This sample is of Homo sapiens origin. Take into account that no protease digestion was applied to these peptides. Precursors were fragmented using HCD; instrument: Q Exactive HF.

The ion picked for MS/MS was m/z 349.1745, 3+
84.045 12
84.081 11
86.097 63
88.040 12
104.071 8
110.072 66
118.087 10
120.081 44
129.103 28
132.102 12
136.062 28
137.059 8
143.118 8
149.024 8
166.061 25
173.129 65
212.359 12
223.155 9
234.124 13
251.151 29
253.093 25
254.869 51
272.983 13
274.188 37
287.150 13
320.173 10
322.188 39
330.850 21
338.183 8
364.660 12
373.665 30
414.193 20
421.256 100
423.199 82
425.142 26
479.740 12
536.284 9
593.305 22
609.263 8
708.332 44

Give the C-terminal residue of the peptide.
It is valine (V).

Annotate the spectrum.
- y1 +V, 118.087
- y2 +R, 274.188
- y3 +F, 421.256
- y4 +D, 536.284
- y5 +G, 593.305
- y6 +D, 708.332
- y7++ +H, 423.199
- y8++ +I, 479.740
- b3 +SIH, 338.183
- y7-H2O++, 414.193
- b3-H2O, 320.173
- a2, 173.129
- int. IH-CO, 223.155
- int. IH, 251.151
- int. HD, 253.093
- int. HDGD, 425.142
- immonium L/I, 86.097
- immonium D, 88.040
- immonium H, 110.072
- immonium F, 120.081

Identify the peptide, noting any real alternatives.
1. SIHDGDFRV - 99%